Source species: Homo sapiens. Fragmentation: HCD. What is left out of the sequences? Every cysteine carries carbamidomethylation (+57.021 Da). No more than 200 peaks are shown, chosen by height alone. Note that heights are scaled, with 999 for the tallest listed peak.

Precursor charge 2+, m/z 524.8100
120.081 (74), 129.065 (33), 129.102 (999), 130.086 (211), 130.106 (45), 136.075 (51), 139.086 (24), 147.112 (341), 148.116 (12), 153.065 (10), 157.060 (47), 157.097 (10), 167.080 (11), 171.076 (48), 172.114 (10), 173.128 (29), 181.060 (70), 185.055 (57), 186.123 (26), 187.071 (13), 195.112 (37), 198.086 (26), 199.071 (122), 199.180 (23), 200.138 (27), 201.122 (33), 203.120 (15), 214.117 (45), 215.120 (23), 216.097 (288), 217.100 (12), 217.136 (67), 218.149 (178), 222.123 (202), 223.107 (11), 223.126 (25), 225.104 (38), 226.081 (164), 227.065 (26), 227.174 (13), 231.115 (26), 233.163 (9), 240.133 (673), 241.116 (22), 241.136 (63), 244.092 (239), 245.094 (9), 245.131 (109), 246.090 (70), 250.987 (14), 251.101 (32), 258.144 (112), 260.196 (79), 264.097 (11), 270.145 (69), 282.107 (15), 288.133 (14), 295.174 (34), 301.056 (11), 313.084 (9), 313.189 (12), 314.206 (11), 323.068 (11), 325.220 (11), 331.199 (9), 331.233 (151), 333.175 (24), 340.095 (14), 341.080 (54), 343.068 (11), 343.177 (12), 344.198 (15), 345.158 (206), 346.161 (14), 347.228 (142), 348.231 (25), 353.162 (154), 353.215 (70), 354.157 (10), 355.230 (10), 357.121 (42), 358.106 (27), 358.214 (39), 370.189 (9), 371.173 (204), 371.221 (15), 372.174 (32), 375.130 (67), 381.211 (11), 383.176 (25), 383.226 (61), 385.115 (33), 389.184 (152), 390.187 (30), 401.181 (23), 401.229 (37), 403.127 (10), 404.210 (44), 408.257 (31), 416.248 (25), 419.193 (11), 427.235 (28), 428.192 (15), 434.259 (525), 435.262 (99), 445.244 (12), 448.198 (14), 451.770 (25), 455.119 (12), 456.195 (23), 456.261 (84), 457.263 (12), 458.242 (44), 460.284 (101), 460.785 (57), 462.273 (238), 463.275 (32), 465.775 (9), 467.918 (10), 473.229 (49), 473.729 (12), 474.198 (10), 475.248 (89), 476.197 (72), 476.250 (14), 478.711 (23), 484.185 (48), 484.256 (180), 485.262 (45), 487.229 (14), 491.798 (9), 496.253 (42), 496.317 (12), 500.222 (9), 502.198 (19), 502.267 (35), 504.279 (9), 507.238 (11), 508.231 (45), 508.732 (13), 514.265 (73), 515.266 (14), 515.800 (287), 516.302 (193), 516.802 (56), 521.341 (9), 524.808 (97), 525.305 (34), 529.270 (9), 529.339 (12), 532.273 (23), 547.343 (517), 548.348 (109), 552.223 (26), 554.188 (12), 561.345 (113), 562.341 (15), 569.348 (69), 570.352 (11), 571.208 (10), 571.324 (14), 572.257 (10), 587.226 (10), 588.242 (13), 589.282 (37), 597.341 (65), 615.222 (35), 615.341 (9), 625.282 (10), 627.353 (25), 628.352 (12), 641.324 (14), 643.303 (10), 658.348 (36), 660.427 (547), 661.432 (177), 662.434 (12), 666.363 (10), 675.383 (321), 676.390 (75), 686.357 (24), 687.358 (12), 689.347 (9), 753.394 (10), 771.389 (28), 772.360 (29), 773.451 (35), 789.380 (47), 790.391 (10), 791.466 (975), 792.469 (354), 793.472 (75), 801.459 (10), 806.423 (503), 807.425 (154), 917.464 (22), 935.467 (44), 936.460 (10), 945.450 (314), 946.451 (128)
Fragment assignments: y1-H2O+ (129.102) | y1-NH3+ (130.086) | y1-H2O+ iso1 (130.106) | y1+ (147.112) | y1+ iso1 (148.116) | int IS-CO (173.128) | int LI-CO (199.180) | int IS (201.122) | int ML-CO (217.136) | int LI (227.174) | b2-H2O+ (240.133) | b2-NH3+ (241.116) | b2-H2O+ iso1 (241.136) | int ML (245.131) | b2+ (258.144) | y2+ (260.196) | int LIS (314.206) | y3+ (347.228) | y3+ iso1 (348.231) | int MLI (358.214) | b3-H2O+ (371.173) | b3-H2O+ iso1 (372.174) | b3+ (389.184) | b3+ iso1 (390.187) | y4-H2O+ (416.248) | y4+ (434.259) | y4+ iso1 (435.262) | int MLIS (445.244) | y8-NH3++ (451.770) | y8++ (460.284) | y8++ iso1 (460.785) | b4-H2O+ (484.256) | b4-H2O+ iso1 (485.262) | b4+ (502.267) | parent-H2O++ (515.800) | parent-H2O++ iso1 (516.302) | parent-H2O++ iso2 (516.802) | parent++ (524.808) | parent++ iso1 (525.305) | y5+ (547.343) | y5+ iso1 (548.348) | b5-H2O+ (597.341) | y6+ (660.427) | y6+ iso1 (661.432) | y6+ iso2 (662.434) | y7-H2O+ (773.451) | y7+ (791.466) | y7+ iso1 (792.469) | y7+ iso2 (793.472)
Leading candidate: EKMLISSIK - 0.90
Modified residues: none | Elemental formula: C46H85N11O14S | Monoisotopic mass: 1047.5998 Da | Precursor error: +5.4 ppm | Explained intensity: 54% | Backbone bonds with an ion: 8 of 8 | Species: Homo sapiens | Neutral mass: 1047.605 Da